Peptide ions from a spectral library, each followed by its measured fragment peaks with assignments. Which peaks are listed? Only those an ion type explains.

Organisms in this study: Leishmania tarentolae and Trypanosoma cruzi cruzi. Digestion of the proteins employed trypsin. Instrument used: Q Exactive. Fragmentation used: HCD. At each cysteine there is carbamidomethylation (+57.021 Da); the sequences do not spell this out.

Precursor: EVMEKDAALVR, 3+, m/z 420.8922
102.055,223 a1
104.053,999 immonium M
157.134,252 int. AL-CO
158.092,69 y1-NH3
175.119,739 y1
185.129,126 int. AL
185.164,83 int. LV-CO
194.140,53 y3^2+
201.124,758 a2
211.108,133 b2-H2O
213.160,64 int. LV
229.118,88 b2
233.096,226 int. ME-CO
240.134,283 int. EK-H2O
244.130,56 int. KD
257.161,149 y2-NH3
258.144,72 int. EK
261.091,189 int. ME
274.188,796 y2
315.168,70 int. KDA
342.148,117 b3-H2O
355.162,78 int. EKD-H2O
370.246,59 y3-NH3
373.173,83 int. EKD
386.738,149 y7^2+
387.273,930 y3
442.255,139 y8-H2O^2+
458.309,561 y4
504.214,99 int. MEKD
516.778,109 y9^2+
529.347,388 y5
644.373,656 y6
714.316,309 b6-H2O
772.469,265 y7
785.350,142 b7-H2O
901.511,131 y8
How sure: 0.99

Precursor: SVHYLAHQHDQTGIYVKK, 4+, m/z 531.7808
147.113,561 y1
159.113,999 a2
187.108,105 b2
275.207,465 y2
301.131,153 int. HY
306.155,174 b3-H2O
324.167,315 b3
374.276,186 y3
485.256,138 y12^3+
537.340,587 y4
650.427,205 y5
707.449,190 y6
737.853,185 b13^2+
How sure: 0.99

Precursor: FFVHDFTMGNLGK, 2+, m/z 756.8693
110.072,938 immonium H
120.081,999 immonium F
129.102,390 y1-H2O
130.087,172 y1-NH3
147.113,272 y1
186.124,165 y2-H2O
187.108,44 y2-NH3
204.134,681 y2
209.139,125 int. VH-CO
237.134,172 int. VH
253.093,246 int. HD
267.149,645 a2
295.144,702 b2
303.110,38 int. MGN
317.217,201 y3
352.161,91 int. VHD
394.214,39 b3
400.163,46 int. HDF
431.260,83 y4
488.282,140 y5
499.229,45 int. FVHD
503.277,102 a4
531.274,82 b4
560.268,89 y10^2+
619.325,102 y6
646.296,140 b5
720.367,126 y7
793.367,108 b6
867.440,200 y8
876.402,58 b7-H2O
894.406,73 b7
982.467,468 y9
1025.448,42 b8
1082.478,63 b9
1119.524,370 y10
1196.525,149 b10
1218.583,106 y11
1309.587,37 b11
How sure: 0.99